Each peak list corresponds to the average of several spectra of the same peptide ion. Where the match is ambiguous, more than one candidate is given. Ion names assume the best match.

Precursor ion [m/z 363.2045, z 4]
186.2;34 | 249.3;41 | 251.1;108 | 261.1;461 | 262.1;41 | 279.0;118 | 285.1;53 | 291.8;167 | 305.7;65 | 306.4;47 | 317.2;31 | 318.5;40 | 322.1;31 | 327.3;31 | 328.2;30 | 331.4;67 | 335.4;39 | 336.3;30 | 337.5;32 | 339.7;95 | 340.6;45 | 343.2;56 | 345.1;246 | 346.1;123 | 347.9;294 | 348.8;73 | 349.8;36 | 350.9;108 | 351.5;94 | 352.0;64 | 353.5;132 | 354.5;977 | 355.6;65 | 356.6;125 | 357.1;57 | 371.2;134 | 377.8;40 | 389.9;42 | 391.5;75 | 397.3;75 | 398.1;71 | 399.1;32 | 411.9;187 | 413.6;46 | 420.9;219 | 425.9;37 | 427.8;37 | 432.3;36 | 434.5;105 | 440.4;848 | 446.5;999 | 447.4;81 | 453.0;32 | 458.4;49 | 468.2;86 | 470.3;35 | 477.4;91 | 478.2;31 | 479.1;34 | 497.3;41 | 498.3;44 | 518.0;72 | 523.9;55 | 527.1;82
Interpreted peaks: b2 at 261.1; y3 at 371.2; y8(2+) at 420.9; b8(2+) or y12(3+) at 446.5; y9(2+) at 477.4; b4 at 497.3; y10(2+) at 527.1
Assignment: LFHVLSGHTSPVR
Probability correct: 99%
Monoisotopic mass: 1448.7888 Da
Explained intensity: 26%
Backbone bonds with an ion: 5 of 12
Order taken from the database: L1-F2, S6-S10, P11-R13

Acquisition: Sample: Schizosaccharomyces pombe. The method of fragmentation was CID. Low-resolution MS/MS; allow 0.5 m/z on fragment masses.